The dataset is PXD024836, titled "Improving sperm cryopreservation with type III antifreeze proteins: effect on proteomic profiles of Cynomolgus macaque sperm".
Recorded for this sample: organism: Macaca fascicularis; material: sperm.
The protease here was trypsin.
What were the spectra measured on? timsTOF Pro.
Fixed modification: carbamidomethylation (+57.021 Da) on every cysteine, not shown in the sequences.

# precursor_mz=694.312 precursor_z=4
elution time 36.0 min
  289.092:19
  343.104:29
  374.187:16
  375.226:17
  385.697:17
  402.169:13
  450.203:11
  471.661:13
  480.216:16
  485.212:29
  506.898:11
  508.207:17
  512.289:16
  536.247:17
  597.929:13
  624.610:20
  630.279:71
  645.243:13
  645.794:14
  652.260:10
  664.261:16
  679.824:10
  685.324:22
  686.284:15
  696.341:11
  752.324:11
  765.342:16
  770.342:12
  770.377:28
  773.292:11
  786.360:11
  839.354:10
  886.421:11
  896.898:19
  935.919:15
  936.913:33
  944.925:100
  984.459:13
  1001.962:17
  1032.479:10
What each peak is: internal-CQ (289.092), y3 (375.226), y7^2 (385.697), b6 (485.212), y13^3 (506.898), internal-PGESH (508.207), y4 (512.289), y16^3 (597.929), y17^3 (630.279), b7 (645.243), y6-NH3 (696.341), y7 (770.377), b8 (773.292), y17-H2O^2 (935.919), b18-NH3^2 (936.913), y17^2 (944.925), y9 (1032.479)
Plausible peptides:
* AS(-h2o)GMGVCQLPGESHYVSFDGSNHSIR	very weak